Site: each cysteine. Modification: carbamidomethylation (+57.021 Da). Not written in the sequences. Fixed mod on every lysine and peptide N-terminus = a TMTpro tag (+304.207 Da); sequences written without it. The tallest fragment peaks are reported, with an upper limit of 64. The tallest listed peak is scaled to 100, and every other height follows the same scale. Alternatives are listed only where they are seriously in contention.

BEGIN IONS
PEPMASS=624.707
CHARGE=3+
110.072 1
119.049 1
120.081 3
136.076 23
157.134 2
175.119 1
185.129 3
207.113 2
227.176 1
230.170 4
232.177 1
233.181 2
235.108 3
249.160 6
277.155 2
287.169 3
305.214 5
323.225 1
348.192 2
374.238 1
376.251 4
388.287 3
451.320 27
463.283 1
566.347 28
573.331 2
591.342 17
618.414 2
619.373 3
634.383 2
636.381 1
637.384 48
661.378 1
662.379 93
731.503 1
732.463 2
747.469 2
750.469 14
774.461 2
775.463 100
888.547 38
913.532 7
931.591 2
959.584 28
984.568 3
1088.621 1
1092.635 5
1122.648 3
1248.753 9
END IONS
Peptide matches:
1. ASQALLAYIADK, 99%
Calculated monoisotopic mass: 1871.1013 Da; Matched intensity: 91%; Cleavages seen: 11 of 11; Source protein: Ribosomal L1 domain-containing protein 1 (RSL1D1, A0A9F2KTW3); Taxon: Python bivittatus; Observed mass: 1871.099 Da; Order not shown by the fragments: none
Fragment ions:
m/z 451.32: y1+
m/z 566.35: y2+
m/z 637.38: y3+
m/z 750.47: y4+
m/z 913.53: y5+
m/z 984.57: y6+
m/z 376.25: b1+
m/z 463.28: b2+
m/z 591.34: b3+
m/z 662.38: b4+
m/z 775.46: b5+
m/z 888.55: b6+
m/z 959.58: b7+
m/z 1122.65: b8+
m/z 619.37: y3-H2O+
m/z 732.46: y4-H2O+
m/z 573.33: b3-H2O+
m/z 634.38: a4+
m/z 747.47: a5+
m/z 931.59: a7+
m/z 157.13: int AL-CO
m/z 185.13: int AL
m/z 207.11: int AY-CO
m/z 227.18: int LL
m/z 235.11: int AY
m/z 249.16: int YI-CO
m/z 277.16: int YI
m/z 348.19: int LAY
m/z 136.08: Imm-Y
m/z 305.21: intact tag

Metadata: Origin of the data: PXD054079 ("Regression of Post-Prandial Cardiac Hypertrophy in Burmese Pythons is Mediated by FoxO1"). Species sampled: Python bivittatus. Sample details: material: heart ventricle tissue; mixed: pooled feeding timepoints (TMT multiplex). Proteins were digested with trypsin. Which instrument? Q Exactive HF-X. These are deconvoluted peaks, so an ion of higher charge, the precursor included, can appear at its 1+ m/z.